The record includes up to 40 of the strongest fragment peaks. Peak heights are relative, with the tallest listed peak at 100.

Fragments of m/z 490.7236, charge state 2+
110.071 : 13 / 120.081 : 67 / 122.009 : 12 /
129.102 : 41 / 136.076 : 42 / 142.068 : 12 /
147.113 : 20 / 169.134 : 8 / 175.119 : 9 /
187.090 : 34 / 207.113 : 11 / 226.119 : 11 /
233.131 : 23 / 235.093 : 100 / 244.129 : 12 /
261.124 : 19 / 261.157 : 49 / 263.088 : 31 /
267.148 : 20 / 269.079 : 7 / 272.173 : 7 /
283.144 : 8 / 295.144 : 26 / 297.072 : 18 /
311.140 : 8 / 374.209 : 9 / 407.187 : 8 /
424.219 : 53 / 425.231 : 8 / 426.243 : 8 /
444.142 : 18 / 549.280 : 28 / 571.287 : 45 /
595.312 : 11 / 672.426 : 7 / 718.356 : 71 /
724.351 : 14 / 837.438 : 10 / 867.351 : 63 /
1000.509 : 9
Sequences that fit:
1. LC[Methylthio]FFYNK - high
Formula: C47H65N9O10S2; Mass error: +3.1 ppm; Share of listed intensity explained: 72%; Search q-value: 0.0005; Observed mass: 979.433 Da; Order taken from the database: none
Assignments:
120.081 → immonium F
129.102 → y1-18
136.076 → immonium Y
147.113 → y1
235.093 → a2
244.129 → y2-17
261.157 → y2
263.088 → b2
267.148 → internal-FF-28
269.079 → internal-C[Methylthio]F-28
283.144 → internal-FY-28
295.144 → internal-FF
297.072 → internal-C[Methylthio]F
311.140 → internal-FY
424.219 → y3
444.142 → internal-C[Methylthio]FF
571.287 → y4
718.356 → y5
867.351 → y6
Probably mixed in: M[Oxidation]LIPYIEHWPR, charge 3, m/z 490.93; its peaks: y1 175.119, b2 261.124, y2 272.173, b3 374.209, y4 595.312, y5 724.351, y6 837.438

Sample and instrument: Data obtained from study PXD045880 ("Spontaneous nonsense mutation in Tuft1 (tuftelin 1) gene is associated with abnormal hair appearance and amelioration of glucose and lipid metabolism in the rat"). The sample was prepared from Rattus norvegicus. Experimental condition: strain: BXH6 recombinant inbred; material: liver; genotype: wild type. The enzyme used for digestion was trypsin. Data were collected with HCD fragmentation on Orbitrap Exploris 480.